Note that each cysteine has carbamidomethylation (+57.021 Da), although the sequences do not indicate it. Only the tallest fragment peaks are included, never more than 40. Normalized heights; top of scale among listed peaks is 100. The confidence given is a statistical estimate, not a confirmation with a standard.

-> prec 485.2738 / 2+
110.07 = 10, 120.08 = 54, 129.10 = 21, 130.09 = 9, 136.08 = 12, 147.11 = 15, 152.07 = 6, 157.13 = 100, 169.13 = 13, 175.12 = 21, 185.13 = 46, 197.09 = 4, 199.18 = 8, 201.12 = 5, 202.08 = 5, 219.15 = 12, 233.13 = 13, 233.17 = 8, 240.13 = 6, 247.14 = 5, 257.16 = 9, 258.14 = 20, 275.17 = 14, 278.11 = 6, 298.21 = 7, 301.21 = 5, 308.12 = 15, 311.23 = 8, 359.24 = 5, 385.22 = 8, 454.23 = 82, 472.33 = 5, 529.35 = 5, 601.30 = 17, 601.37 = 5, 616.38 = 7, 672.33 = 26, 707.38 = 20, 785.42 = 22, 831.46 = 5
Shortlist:
1. ALYISFAGK	moderate
2. ALIYSFAGK	very low
Observed mass: 968.533 Da
Annotation (first sequence):
110.07 = 10 unassigned, 120.08 = 54 imm. F, 129.10 = 21 y(1)-H2O, 130.09 = 9 y(1)-NH3, 136.08 = 12 imm. Y, 147.11 = 15 y(1), 152.07 = 6 unassigned, 157.13 = 100 a(2), 169.13 = 13 unassigned, 175.12 = 21 unassigned, 185.13 = 46 b(2), 197.09 = 4 unassigned, 199.18 = 8 unassigned, 201.12 = 5 internal IS, 202.08 = 5 unassigned, 219.15 = 12 unassigned, 233.13 = 13 unassigned, 233.17 = 8 unassigned, 240.13 = 6 unassigned, 247.14 = 5 unassigned, 257.16 = 9 y(3)-H2O, 258.14 = 20 y(3)-NH3, 275.17 = 14 y(3), 278.11 = 6 unassigned, 298.21 = 7 unassigned, 301.21 = 5 unassigned, 308.12 = 15 unassigned, 311.23 = 8 unassigned, 359.24 = 5 unassigned, 385.22 = 8 unassigned, 454.23 = 82 unassigned, 472.33 = 5 unassigned, 529.35 = 5 unassigned, 601.30 = 17 unassigned, 601.37 = 5 unassigned, 616.38 = 7 unassigned, 672.33 = 26 unassigned, 707.38 = 20 unassigned, 785.42 = 22 y(7), 831.46 = 5 unassigned

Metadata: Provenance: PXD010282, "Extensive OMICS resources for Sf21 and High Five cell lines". The study covers Spodoptera frugiperda and Trichoplusia ni. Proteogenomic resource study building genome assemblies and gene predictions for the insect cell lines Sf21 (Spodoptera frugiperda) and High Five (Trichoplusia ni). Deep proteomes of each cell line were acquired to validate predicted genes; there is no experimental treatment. Recorded for this sample: strain: Sf21; material: cells; extract: tryptic peptides, high pH reversed-phase prefractionated; method: MaxQuant Andromeda peak list, HCD FTMS. Protease: trypsin. The peak lists were processed by MaxQuant, which moves fragments of known charge to their 1+ m/z.